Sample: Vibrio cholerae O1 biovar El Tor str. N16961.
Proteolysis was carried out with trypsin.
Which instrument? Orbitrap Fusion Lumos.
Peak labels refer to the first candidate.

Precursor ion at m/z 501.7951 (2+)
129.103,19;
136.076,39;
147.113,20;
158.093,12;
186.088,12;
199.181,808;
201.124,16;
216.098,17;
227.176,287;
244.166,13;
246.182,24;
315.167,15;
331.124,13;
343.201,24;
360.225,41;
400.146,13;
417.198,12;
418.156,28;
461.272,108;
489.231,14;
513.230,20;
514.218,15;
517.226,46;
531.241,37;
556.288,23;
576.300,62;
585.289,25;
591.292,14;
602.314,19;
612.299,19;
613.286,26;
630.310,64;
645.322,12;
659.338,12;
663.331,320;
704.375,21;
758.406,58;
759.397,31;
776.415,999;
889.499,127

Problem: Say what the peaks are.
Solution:
mz,ion
147.11,y1+ +K
246.18,y2+ +V
360.23,y3+ +N
461.27,y4+ +T
576.30,y5+ +D
663.33,y6+ +S
776.42,y7+ +L
889.50,y8+ +I
227.18,b2+ +II
129.10,y1-H2O+
343.20,y3-NH3+
645.32,y6-H2O+
758.41,y7-H2O+
199.18,a2+
201.12,internal LS
216.10,internal TN
315.17,internal TNV
331.12,internal DTN
417.20,internal LSDT
418.16,internal SDTN

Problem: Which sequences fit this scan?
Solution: IILSDTNVK
Match probability: 0.99